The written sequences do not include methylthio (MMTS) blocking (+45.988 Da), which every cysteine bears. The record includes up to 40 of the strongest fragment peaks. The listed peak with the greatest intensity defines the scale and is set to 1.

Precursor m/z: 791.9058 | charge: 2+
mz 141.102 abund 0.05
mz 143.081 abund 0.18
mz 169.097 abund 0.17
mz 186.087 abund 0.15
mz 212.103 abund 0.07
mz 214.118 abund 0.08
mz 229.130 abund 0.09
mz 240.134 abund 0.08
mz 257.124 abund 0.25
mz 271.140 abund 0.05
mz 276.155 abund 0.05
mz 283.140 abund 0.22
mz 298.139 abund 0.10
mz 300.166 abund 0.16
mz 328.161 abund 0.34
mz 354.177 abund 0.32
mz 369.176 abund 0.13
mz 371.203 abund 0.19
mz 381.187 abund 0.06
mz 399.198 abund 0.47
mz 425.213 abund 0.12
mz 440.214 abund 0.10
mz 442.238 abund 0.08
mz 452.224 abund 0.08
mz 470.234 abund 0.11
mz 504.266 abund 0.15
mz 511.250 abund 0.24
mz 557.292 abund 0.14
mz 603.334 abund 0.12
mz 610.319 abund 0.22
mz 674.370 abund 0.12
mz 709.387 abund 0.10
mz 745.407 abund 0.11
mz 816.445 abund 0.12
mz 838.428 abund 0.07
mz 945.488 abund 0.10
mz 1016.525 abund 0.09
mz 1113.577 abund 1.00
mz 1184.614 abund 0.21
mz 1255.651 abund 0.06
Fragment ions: y_2 +EK 276.155, y_4 +VE 504.266, y_5 +V 603.334, y_6 +A 674.370, y_7 +A 745.407, y_8 +A 816.445, y_9 +E 945.488, y_10 +A 1016.525, y_11 +P 1113.577, y_11++ 557.292, y_12 +A 1184.614, y_13 +A 1255.651, b_2 +AA 143.081, b_3 +A 214.118, b_4 +G 271.140, b_5 +G 328.161, b_6 +A 399.198, b_7 +A 470.234, b_6-H2O 381.187, b_7-H2O 452.224, a_5 300.166, a_6 371.203, a_7 442.238, internal-AP-CO 141.102, internal-AP 169.097, internal-AGG 186.087, internal-AAP 240.134, internal-AAGG 257.124, internal-PAE 298.139, internal-APAE 369.176, internal-PAEAA 440.214, internal-PAEAAA 511.250
Peptide: AAAGGAAPAEAAAVVEEK
Probability correct: 99%
Other candidates: none
Modifications: none
Monoisotopic mass: 1581.7999 Da
Share of listed intensity explained: 81%
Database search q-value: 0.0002
Specificity: one end was not made by the enzyme

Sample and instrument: The sample was prepared from Marchantia polymorpha. The proteins were cleaved with trypsin. Which instrument and fragmentation? Orbitrap Exploris 480 and HCD.